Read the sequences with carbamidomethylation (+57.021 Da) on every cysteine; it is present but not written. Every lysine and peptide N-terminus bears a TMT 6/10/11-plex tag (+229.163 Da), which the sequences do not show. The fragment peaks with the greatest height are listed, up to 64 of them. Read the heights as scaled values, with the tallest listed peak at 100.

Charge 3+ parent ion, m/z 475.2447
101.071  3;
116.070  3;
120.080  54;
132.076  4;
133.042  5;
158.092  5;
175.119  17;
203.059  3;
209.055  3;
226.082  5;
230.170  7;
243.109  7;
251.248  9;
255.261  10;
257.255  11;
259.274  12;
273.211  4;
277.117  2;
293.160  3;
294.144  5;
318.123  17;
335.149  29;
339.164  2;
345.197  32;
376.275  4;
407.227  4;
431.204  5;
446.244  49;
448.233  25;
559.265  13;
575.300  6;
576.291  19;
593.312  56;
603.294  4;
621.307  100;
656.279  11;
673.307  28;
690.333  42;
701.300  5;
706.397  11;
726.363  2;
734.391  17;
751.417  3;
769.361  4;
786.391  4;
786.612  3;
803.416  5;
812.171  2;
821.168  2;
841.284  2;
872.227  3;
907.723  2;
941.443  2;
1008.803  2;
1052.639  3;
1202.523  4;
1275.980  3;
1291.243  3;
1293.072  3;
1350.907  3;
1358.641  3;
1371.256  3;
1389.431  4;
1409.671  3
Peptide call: DEFLNQLCR
Conf.: 99%
Mods: only the fixed ones; Chemical formula: C58[13C]4H99N16[15N]O19S; Calculated monoisotopic mass: 1422.7128 Da; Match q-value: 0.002; Protein: Sulfhydryl light chain (MGAL_10B003648, A0A8B6FBT9); Protein positions: 63-71; Taxon: Mytilus galloprovincialis; Neutral mass: 1422.712 Da; Stretches of unproven order: E2-F3
Peak identities: 101.071 = Q immonium, 120.080 = F immonium, 133.042 = C(cam) immonium, 158.092 = y1-NH3, 175.119 = y1, 230.170 = whole tag, 243.109 = int NQ, 277.117 = int EF, 318.123 = y2-NH3, 335.149 = y2, 345.197 = b1, 431.204 = y3-NH3, 446.244 = a2, 448.233 = y3, 559.265 = y4-NH3, 576.291 = y4, 593.312 = a3, 603.294 = b3-H2O, 621.307 = b3, 673.307 = y5-NH3, 690.333 = y5, 706.397 = a4, 734.391 = b4, 786.391 = y6-NH3, 803.416 = y6

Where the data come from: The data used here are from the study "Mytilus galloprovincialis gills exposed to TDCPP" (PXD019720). organism=Mytilus galloprovincialis. Enzyme: trypsin. Data acquired on LTQ Orbitrap Elite.